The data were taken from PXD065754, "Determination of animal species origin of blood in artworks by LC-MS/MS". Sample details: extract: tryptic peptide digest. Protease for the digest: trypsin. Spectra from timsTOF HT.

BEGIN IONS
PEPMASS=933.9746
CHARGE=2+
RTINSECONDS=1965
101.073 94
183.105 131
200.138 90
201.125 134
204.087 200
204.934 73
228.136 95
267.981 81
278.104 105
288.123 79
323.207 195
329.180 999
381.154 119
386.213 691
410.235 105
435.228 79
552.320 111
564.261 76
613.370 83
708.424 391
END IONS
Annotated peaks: y3 = 386.213, y6 = 708.424, b2 = 201.125, b3 = 329.180, b4-H2O = 410.235, internal-QV-CO = 200.138, internal-QV = 228.136, internal-PPK = 323.207
Top hit: SIQVNYNPNEPPKPNR, highly likely
Precursor error: -2.0 ppm; Backbone bonds with an ion: 4 of 15; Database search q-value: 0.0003; Protein match: Fibrinogen C-terminal domain-containing protein (FGG, A0ABI7YZQ5); Protein's organism: Felis catus; Observed mass: 1865.935 Da